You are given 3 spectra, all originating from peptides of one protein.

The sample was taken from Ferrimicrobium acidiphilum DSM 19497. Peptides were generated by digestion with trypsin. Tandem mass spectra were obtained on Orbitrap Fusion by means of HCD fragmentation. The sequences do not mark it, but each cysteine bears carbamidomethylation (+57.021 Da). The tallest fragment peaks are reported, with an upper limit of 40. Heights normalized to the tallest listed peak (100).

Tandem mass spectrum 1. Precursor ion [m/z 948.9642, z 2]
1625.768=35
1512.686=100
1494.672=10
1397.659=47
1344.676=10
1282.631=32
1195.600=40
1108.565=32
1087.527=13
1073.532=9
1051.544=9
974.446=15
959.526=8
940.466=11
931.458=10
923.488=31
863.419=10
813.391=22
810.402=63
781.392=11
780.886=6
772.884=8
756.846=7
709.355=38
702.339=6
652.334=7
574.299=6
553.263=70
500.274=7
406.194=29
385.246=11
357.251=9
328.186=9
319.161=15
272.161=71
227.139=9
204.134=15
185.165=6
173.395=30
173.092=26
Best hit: TAVIDN[Deamidated]SSGQITGVFSN[Deamidated]GK
Assignment confidence: 99%
Other contenders: none
Fragment assignments:
1512.69,y15
272.16,b3
553.26,y5
810.40,y8
1397.66,y14
1195.60,y12
709.36,y7
1625.77,y16
1108.57,y11
1282.63,y13
923.49,y9
406.19,y4
173.09,b2
813.39,y16++
319.16,y3
974.45,b10
204.13,y2
1087.53,b11
385.25,b4
1344.68,b14
1494.67,y15-H2O
328.19,internal VID
1051.54,y10
357.25,a4
652.33,y6
500.27,b5
756.85,y15++

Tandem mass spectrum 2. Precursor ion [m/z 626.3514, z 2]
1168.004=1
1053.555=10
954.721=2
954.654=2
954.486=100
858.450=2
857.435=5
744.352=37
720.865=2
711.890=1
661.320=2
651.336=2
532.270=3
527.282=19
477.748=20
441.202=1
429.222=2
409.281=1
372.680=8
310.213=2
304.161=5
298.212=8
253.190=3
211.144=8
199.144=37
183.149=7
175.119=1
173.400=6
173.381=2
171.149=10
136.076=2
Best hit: VVVPLPDLDER
Assignment confidence: 99%
Other contenders: none
Fragment assignments:
954.49,y8
744.35,y6
199.14,b2
477.75,y8++
527.28,y9++
1053.56,y9
171.15,a2
211.14,internal PL
298.21,b3
372.68,y6++
183.15,internal PL-CO
304.16,y2
857.44,y7
532.27,y4
310.21,internal VPL
651.34,internal PLPDLD
429.22,y7++
175.12,y1
409.28,internal VVPL

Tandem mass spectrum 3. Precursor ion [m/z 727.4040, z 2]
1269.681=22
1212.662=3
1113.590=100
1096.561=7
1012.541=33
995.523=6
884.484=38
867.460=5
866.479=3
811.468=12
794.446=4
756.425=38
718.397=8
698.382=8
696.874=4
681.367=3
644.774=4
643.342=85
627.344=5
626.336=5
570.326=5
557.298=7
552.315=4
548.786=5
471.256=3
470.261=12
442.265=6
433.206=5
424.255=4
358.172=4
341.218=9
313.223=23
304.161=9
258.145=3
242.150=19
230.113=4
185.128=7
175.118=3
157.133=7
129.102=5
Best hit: ALGVTQQLPLEER
Assignment confidence: 99%
Other contenders: none
Fragment assignments:
1113.59,y9
643.34,y5
756.43,y6
884.48,y7
1012.54,y8
313.22,a4
1269.68,y11
242.15,b3
811.47,b8
341.22,b4
304.16,y2
718.40,p-H2O++
698.38,b7
185.13,b2
1096.56,y9-NH3
157.13,a2
557.30,y9++
442.27,b5
995.52,y8-NH3
433.21,y3
570.33,b6
867.46,y7-NH3
626.34,y11-H2O++
548.79,y9-NH3++
424.26,b5-H2O
358.17,internal TQQ
794.45,b8-NH3
552.32,b6-H2O
230.11,internal TQ
866.48,y7-H2O
1212.66,y10
471.26,internal TQQL
175.12,y1
258.15,internal GVT

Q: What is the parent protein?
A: ATP-dependent zinc metalloprotease FtsH (ftsH1, A0A0D8FZ00).

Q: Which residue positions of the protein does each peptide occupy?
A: TAVIDNSSGQITGVFSNGK (91-109), VVVPLPDLDER (361-371), ALGVTQQLPLEER (486-498).

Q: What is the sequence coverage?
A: Of the 679 residues in the protein, the peptides cover 43, or 6%.